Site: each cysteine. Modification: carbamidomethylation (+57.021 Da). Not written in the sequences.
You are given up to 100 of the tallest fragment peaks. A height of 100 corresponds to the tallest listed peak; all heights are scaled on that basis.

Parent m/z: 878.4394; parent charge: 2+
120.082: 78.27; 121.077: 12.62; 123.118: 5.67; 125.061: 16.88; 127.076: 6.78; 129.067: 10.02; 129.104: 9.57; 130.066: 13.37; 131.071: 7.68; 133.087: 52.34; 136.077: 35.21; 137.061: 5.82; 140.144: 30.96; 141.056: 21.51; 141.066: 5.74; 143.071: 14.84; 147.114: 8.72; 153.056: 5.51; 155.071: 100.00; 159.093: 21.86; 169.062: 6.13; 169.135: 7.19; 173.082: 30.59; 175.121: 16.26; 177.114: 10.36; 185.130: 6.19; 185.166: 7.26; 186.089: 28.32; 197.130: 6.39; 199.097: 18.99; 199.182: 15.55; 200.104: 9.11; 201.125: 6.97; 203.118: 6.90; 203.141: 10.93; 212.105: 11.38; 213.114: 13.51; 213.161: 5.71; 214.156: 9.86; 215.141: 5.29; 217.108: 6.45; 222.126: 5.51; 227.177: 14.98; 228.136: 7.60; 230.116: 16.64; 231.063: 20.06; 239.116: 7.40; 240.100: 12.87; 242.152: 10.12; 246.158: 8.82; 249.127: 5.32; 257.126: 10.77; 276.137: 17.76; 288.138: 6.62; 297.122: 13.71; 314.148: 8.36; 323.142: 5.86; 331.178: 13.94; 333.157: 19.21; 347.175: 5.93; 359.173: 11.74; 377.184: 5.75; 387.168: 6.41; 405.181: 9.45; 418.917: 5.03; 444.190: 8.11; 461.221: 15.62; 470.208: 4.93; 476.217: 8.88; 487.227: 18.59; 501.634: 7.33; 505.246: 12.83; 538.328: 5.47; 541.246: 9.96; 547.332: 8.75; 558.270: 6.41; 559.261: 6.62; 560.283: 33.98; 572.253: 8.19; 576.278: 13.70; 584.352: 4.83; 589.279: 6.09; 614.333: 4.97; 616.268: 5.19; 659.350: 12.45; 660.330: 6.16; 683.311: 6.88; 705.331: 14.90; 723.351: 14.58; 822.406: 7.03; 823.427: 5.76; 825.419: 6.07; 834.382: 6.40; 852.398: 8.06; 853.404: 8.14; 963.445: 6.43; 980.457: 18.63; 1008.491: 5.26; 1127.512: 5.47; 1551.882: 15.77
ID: AGTFQAFEQFGQQLLA, firm
Matched intensity: 28%; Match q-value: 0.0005; Protein match: Spectrin alpha chain, non-erythrocytic 1 (SPTAN1, Q13813); Taxon: Homo sapiens; Observed mass: 1754.864 Da; Order not fixed by the main ion series: A1-G2, G11-L14, L15-A16
Fragment ions: 120.082 -> imm(F), 333.157 -> internal QFG, 980.457 -> b(9), 487.227 -> b(5)-H2O, 230.116 -> b(3), 461.221 -> internal QFGQ, 705.331 -> b(7)-H2O, 723.351 -> b(7), 576.278 -> b(6), 505.246 -> b(5), 359.173 -> b(4)-H2O, 212.105 -> b(3)-H2O, 203.141 -> y(2), 129.067 -> b(2), 405.181 -> internal FEQ, 476.217 -> internal QAFE, 314.148 -> internal GQQ, 853.404 -> b(8) 13C, 852.398 -> b(8), 559.261 -> b(6)-NH3, 387.168 -> internal FEQ-H2O, 558.270 -> b(6)-H2O, 834.382 -> b(8)-H2O, 185.130 -> y(2)-H2O, 347.175 -> internal FQA, 377.184 -> b(4), 1127.512 -> b(10)

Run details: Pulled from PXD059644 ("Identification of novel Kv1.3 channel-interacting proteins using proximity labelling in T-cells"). Sample organism: Homo sapiens. The proteins underwent trypsin digestion. Acquisition instrument: Q Exactive. Fragment peaks have been charge-reduced to 1+ wherever their charge could be determined.